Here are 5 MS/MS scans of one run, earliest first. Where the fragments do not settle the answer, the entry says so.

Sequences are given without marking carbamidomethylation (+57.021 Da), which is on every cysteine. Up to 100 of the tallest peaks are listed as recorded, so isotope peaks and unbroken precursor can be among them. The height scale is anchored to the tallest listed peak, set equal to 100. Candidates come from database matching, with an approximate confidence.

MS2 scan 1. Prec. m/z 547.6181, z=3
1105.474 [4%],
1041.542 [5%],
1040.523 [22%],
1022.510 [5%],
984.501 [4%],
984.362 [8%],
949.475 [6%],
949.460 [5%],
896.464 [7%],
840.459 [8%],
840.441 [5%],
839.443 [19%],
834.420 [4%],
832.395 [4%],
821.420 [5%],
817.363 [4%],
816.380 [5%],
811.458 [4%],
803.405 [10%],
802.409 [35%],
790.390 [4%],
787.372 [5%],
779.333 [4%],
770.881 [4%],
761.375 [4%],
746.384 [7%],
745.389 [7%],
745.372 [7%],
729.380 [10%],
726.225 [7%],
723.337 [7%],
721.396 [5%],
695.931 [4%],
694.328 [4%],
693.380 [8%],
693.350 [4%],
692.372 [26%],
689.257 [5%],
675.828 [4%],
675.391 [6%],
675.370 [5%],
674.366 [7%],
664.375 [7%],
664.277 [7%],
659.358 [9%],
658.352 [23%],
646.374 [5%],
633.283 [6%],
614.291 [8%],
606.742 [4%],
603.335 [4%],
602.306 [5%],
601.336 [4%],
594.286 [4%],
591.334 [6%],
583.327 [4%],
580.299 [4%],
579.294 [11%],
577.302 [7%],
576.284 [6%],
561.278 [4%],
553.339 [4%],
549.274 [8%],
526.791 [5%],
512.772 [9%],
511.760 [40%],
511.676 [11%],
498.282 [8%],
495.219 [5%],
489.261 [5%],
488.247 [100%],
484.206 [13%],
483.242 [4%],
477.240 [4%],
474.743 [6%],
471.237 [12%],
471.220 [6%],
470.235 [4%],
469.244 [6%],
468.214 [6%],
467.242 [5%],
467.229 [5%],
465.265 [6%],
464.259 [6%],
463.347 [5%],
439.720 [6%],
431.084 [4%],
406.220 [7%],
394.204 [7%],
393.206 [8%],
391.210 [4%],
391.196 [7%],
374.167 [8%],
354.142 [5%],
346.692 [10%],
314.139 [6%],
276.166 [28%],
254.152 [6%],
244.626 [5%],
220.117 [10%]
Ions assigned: no ion series assigned
Top candidate: none found

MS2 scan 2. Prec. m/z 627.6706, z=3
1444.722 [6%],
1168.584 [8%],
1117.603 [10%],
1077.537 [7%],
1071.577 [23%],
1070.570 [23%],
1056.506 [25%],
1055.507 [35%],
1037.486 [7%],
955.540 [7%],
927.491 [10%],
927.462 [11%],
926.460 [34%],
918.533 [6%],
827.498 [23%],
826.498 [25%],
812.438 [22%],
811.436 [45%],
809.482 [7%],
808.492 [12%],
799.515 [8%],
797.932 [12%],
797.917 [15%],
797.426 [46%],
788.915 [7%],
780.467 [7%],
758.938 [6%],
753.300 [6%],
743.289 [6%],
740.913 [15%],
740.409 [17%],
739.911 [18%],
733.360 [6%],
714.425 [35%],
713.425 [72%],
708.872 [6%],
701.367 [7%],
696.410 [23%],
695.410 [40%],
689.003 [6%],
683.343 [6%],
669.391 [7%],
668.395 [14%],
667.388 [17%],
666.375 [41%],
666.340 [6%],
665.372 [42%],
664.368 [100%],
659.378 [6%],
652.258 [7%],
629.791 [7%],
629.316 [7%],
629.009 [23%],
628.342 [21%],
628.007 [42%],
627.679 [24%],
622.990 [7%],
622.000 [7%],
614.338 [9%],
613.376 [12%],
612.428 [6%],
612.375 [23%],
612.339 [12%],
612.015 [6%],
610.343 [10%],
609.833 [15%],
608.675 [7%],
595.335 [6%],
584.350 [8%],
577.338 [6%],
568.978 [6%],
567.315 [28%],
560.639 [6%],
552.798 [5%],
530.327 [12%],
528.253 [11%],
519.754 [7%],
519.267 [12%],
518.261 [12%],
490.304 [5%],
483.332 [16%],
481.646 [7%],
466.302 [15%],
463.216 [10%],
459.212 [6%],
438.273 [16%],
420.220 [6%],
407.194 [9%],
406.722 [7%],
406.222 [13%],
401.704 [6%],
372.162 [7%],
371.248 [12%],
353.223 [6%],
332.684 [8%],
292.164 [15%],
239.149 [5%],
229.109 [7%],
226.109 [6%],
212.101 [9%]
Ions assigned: no ion series assigned
Top candidate: unassigned

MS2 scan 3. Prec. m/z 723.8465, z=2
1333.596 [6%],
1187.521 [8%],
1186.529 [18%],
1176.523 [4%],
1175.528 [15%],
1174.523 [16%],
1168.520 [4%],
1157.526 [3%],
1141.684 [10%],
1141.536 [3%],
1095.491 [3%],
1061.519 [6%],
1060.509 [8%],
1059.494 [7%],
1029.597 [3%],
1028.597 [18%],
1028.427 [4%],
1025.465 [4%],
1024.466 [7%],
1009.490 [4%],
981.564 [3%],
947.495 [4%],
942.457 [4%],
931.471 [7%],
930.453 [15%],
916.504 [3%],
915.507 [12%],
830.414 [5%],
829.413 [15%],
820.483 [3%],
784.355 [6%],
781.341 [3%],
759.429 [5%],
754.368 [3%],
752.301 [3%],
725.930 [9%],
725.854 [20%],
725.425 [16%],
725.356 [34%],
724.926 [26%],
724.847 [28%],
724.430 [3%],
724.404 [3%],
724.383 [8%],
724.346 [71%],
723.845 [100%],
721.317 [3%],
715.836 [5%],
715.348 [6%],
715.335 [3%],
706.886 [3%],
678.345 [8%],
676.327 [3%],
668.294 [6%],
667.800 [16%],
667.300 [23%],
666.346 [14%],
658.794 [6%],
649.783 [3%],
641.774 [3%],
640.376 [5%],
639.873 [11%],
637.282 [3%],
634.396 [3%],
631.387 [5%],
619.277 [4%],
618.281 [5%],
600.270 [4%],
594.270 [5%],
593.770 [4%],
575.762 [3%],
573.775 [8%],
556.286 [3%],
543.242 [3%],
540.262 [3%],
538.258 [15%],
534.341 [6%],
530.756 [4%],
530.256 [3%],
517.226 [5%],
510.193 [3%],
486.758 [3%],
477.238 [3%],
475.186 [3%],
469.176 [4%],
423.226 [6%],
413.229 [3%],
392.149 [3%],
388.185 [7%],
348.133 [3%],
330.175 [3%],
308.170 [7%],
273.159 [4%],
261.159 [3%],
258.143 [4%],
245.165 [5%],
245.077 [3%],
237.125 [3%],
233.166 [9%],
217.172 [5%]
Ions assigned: no ion series assigned
Top candidate: unassigned

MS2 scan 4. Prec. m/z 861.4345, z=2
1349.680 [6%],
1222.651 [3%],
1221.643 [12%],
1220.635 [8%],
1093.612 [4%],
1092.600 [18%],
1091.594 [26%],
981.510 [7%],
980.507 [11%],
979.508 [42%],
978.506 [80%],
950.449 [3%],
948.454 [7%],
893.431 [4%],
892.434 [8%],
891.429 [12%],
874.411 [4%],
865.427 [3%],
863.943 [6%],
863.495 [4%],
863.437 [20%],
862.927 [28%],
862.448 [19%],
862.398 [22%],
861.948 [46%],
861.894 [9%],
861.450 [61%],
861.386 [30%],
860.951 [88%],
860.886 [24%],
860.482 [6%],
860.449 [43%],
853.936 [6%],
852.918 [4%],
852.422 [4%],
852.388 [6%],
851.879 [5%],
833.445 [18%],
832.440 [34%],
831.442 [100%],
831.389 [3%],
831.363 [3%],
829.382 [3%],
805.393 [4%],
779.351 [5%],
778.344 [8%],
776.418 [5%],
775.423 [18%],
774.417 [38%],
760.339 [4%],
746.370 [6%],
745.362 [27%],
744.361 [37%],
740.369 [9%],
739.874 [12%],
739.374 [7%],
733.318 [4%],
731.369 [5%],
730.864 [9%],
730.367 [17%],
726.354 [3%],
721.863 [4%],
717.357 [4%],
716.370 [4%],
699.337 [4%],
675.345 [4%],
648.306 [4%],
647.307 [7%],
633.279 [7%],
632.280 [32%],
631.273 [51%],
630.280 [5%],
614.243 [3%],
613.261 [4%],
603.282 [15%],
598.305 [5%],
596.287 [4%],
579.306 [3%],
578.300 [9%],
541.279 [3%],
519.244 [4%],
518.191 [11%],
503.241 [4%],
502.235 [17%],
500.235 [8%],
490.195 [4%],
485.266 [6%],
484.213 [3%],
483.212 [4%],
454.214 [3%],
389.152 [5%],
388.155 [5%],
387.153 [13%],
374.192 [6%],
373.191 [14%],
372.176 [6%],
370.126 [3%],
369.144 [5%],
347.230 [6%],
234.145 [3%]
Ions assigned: no ion series assigned
Top candidate: unidentified

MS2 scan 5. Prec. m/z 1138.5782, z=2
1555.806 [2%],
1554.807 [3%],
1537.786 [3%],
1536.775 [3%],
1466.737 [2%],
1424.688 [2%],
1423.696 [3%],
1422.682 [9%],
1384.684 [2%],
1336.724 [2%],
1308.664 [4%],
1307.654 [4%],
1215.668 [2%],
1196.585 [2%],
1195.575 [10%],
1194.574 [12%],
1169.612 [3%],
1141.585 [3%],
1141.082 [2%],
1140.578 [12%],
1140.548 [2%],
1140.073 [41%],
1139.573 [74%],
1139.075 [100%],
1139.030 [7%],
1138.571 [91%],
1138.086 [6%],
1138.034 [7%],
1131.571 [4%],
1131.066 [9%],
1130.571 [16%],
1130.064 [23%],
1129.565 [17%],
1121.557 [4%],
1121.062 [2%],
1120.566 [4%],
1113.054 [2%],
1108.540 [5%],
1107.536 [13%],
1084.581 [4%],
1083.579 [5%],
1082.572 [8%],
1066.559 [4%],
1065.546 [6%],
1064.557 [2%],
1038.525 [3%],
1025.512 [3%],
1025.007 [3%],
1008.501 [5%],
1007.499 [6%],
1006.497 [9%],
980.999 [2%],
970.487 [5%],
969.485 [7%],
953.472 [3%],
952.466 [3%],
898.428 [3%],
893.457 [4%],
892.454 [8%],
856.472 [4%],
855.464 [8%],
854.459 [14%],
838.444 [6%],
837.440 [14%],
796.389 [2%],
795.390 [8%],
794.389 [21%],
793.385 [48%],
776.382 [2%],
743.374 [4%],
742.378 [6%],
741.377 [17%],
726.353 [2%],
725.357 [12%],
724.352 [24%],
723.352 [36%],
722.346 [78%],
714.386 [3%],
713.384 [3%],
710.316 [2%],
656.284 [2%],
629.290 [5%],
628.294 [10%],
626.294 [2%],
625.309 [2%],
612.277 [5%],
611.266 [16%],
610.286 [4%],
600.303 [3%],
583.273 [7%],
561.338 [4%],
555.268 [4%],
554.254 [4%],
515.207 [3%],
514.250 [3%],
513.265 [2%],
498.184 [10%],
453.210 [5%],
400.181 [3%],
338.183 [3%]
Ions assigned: no ion series assigned
Top candidate: not identified

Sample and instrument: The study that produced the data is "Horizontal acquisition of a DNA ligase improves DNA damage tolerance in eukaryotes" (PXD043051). Organism: Adineta vaga. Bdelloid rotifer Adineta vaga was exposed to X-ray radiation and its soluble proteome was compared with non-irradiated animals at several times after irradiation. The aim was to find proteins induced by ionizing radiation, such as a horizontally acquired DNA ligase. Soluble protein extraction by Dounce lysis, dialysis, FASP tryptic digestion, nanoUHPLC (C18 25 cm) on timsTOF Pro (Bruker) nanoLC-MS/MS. Conditions of this sample: material: whole animal soluble protein extract. Cleaved with trypsin. Instrument for these spectra: timsTOF Pro.